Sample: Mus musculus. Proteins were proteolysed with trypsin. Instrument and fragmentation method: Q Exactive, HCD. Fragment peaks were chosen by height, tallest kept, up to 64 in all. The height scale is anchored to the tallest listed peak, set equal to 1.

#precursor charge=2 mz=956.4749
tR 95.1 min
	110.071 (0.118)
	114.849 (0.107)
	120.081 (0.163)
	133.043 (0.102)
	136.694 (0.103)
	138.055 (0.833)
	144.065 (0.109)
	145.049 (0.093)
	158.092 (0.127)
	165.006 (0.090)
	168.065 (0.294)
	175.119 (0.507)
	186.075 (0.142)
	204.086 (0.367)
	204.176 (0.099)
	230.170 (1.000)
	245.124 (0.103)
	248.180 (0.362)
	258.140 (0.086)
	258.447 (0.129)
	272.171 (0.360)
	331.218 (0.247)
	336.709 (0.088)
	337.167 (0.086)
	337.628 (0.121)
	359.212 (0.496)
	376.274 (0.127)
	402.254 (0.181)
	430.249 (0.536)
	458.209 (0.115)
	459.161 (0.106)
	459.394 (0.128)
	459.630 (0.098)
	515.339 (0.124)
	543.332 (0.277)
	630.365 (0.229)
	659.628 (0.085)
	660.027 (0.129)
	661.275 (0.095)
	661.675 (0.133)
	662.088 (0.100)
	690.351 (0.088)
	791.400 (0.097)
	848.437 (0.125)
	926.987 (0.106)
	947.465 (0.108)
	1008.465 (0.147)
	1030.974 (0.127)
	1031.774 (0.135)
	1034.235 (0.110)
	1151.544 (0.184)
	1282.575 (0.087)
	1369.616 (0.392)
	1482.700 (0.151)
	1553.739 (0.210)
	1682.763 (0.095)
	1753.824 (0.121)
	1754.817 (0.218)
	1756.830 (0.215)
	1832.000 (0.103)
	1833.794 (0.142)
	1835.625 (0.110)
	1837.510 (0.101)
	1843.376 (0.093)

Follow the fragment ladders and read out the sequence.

Precursor neutral mass is 1910.935 Da (m/z 956.4749, charge state 2+).

y fragments, read from the C-terminus, starting with one water and one proton (19.018):
y1 175.119: +156.101 = R
y(n) 690.351: +515.232 = a stretch that the mass alone does not identify
y(n) 791.400: +101.049 = T
y(n) 1151.544: +360.144 = a stretch that the mass alone does not identify
y(n) 1282.575: +131.031 = M
y(n) 1369.616: +87.041 = S
y(n) 1482.700: +113.084 = L/I
y(n) 1553.739: +71.039 = A
Taking the last y ion from MH+ leaves 358.20 = E with the terminal +229.16

Reading from the N-terminal end, the b series starts at a proton (1.007):
b1 359.212: +358.205 = E with the terminal +229.16
b2 430.249: +71.037 = A
b3 543.332: +113.083 = L/I
b4 630.365: +87.033 = S
b6 848.437: +218.072 = a gap, perhaps A + M(+15.99), or M + S
b7 1008.465: +160.028 = C(+57.02)

Between the cleavages of b 848.437 and y 1151.544, by the precursor mass: 87.03 = S
Between the cleavages of b 1008.465 and y 791.400, by the precursor mass: 113.08 = L/I

Putting the steps together: (+229.16)-EALSMSC(+57.02)LT{515.232}R. This is not a full sequence. I and L are not distinguished.

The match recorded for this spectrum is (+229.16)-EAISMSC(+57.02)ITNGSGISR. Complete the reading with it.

NGSGIS weighs 515.234, for the gap of 515.232.
Whole peptide: calculated 1910.939 Da, measured 1910.935.

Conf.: firm, 99%
Ions assigned: y1 +R (175.119) | y7 (690.351) | y8 +T (791.400) | y11 +SC(+57.02)I (1151.544) | y12 +M (1282.575) | y13 +S (1369.616) | y14 +I (1482.700) | y15 +A (1553.739) | b1 +(+229.16)-E (359.212) | b2 +A (430.249) | b3 +I (543.332) | b4 +S (630.365) | b6 +MS (848.437) | b7 +C(+57.02) (1008.465) | y1-NH3 (158.092) | y2-NH3 (245.124) | a1 (331.218) | a2 (402.254) | a3 (515.339) | p-H2O²⁺ (947.465) | immonium C(cam) (133.043) | intact tag (230.170)